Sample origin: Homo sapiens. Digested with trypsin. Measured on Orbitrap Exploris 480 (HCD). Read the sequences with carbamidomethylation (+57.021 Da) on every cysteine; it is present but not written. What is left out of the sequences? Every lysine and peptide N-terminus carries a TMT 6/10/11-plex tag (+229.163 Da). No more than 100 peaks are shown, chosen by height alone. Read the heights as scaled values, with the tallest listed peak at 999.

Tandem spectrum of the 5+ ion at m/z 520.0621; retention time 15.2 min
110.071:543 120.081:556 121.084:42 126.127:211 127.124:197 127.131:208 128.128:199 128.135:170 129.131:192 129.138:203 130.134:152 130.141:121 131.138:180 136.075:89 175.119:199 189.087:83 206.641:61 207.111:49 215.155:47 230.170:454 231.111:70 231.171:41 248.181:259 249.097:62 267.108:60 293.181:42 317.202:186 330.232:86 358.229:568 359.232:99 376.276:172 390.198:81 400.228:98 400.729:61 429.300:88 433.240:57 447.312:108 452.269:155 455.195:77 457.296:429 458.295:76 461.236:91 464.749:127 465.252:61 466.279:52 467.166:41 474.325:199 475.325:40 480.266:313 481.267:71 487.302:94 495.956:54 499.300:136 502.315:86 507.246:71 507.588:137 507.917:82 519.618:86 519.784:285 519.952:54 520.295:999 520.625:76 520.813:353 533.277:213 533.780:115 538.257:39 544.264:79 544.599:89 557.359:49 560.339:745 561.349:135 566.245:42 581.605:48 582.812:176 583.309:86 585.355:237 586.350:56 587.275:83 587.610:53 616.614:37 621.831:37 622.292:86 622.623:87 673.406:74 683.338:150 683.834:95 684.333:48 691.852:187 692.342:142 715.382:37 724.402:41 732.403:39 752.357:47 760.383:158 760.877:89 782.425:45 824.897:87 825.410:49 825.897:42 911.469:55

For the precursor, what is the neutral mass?
Subtract 1.00728 from the m/z and multiply the result by 5: 2595.274 Da.

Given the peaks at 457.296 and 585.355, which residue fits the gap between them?
They sit 128.059 apart, and that matches glutamine (Q) (residue mass 128.059).

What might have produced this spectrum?
1. QVQFSEEHW[Dioxidation]VHESGRPVQR: 90%

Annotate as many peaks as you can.
b1 (358.229), immonium F (120.081), immonium H (110.071), tag ion (230.170), b2 (457.296), b3 (585.355), y9 2+ (533.277), reporter ion (126.127), reporter ion (127.131), reporter ion (129.138), y1 (175.119), reporter ion (128.128), reporter ion (127.124), reporter ion (129.131), y11 2+ (691.852), reporter ion (131.138), y10 2+ (582.812), reporter ion (128.135), y12 2+ (760.383), reporter ion (130.134), y11-NH3 2+ (683.338), y4 (499.300), y8 2+ (464.749), reporter ion (130.141), y9 2+ isotope (533.780), b1 isotope (359.232), y7 2+ (400.228), y11-NH3 2+ isotope (683.834), a2 (429.300), y15 3+ isotope (622.623), y13 2+ (824.897), y10 2+ isotope (583.309), a1 (330.232), y15 3+ (622.292), b2 isotope (458.295), y12 3+ (507.246), int. EH-H2O (249.097), y7 2+ isotope (400.729), y8 2+ isotope (465.252), int. EH (267.108), y8-NH3 (911.469), a3 (557.359), y11-NH3 2+ 2nd isotope (684.333), y7-NH3 (782.425), immonium F isotope (121.084), tag ion isotope (231.171)

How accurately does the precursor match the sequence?
The calculated m/z is 520.0629, so the error is -1.5 ppm.

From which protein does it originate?
Basement membrane-specific heparan sulfate proteoglycan core protein (HSPG2, P98160), residues 661 to 679.